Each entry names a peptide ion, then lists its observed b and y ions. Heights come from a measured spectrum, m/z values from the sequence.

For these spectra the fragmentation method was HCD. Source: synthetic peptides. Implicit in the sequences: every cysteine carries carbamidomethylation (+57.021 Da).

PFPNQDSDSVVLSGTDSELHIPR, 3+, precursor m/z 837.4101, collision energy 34
175.12 18 y1
245.13 18 b2
261.66 9 y4++
272.17 76 y2
318.20 5 y5++
385.26 26 y3
426.24 7 y7++
456.22 4 b4
483.75 3 y8++
522.31 24 y4
534.28 3 y9++
562.79 7 y10++
584.28 6 b5
606.30 16 y11++
635.40 20 y5
662.85 7 y12++
699.31 8 b6
712.38 5 y13++
764.44 8 y6
786.34 2 b7
851.47 36 y7
901.37 10 b8
963.97 2 y18++
966.50 22 y8
988.40 19 b9
1028.00 2 y19++
1067.55 17 y9
1085.02 3 y20++
1087.47 26 b10
1124.57 70 y10
1133.55 7 y21++
1186.54 16 b11
1211.60 100 y11
1299.62 3 b12
1324.69 58 y12
1423.75 22 y13
1522.82 4 y14
1609.85 3 y15
1724.88 2 y16

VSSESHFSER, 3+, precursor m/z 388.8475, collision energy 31
175.12 89 y1
187.11 9 b2
274.14 4 b3
304.16 14 y2
338.16 10 y5++
381.68 13 y6++
391.19 100 y3
446.20 11 y7++
489.72 30 y8++
490.21 8 b5
495.71 1 b9++
533.23 44 y9++
538.26 21 y4
675.32 5 y5
762.35 8 y6
891.40 8 y7
978.43 1 y8

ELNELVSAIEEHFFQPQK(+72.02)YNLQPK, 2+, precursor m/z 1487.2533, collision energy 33
147.11 30 y1
243.13 30 b2
244.17 100 y2
357.18 86 b3
485.31 14 y4
486.22 46 b4
599.30 36 b5
698.37 21 b6
762.41 16 y6
1187.64 78 y9
1364.67 22 b12
1786.86 17 b15

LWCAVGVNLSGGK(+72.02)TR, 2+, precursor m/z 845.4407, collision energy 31
175.12 57 y1
276.17 16 y2
300.17 62 b2
476.28 2 y3
533.30 2 y4
590.33 8 y5
630.31 24 b5
677.36 21 y6
687.33 8 b6
758.38 1 b14++
786.40 4 b7
790.44 16 y7
900.44 1 b8
904.48 53 y8
1003.55 26 y9
1013.52 8 b9
1060.57 100 y10
1157.58 1 b11
1159.64 39 y11
1230.68 22 y12
1390.71 5 y13

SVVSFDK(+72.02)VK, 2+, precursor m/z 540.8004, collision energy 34
147.11 13 y1
187.11 80 b2
246.18 5 y2
286.18 8 b3
354.70 2 y5++
446.30 18 y3
561.32 19 y4
708.39 31 y5
795.42 100 y6
894.49 86 y7

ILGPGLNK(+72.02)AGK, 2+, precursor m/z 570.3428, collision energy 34
147.11 10 y1
204.13 10 y2
227.18 30 b2
275.17 8 y3
284.20 7 b3
428.75 60 y8++
438.27 1 b5
457.26 24 y9++
475.29 11 y4
497.29 7 b10++
513.80 2 y10++
589.33 29 y5
702.41 9 y6
759.44 38 y7
856.49 28 y8
865.51 1 b8
913.51 100 y9
1026.59 12 y10

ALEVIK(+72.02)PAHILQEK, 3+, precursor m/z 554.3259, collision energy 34
147.11 8 y1
185.13 44 b2
276.16 5 y2
314.17 16 b3
384.22 12 y6++
404.21 3 y3
413.24 2 b4
419.74 2 y7++
468.27 23 y8++
517.30 15 y4
568.33 30 y9++
624.87 6 y10++
630.38 9 y5
674.40 4 y11++
738.92 4 y12++
767.44 13 y6
838.48 7 y7
935.53 100 y8
1135.65 15 y9
1248.73 4 y10

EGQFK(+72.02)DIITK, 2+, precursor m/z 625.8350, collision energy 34
147.11 56 y1
187.07 5 b2
248.16 100 y2
315.13 18 b3
361.24 48 y3
395.24 6 y6++
468.77 18 y7++
474.33 25 y4
589.36 82 y5
662.31 3 b5
789.47 68 y6
936.54 73 y7
1064.60 4 y8
1121.62 6 y9

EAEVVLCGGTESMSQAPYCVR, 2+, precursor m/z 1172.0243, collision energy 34
175.12 26 y1
201.09 32 b2
274.19 7 y2
330.13 87 b3
429.20 61 b4
434.22 10 y3
528.27 22 b5
641.35 9 b6
694.33 100 y5
765.37 36 y6
893.43 16 y7
980.46 31 y8
1111.50 6 y9
1198.53 23 y10
1327.58 9 y11
1428.62 8 y12
1485.65 8 y13
1542.67 28 y14
1702.70 20 y15
1815.78 7 y16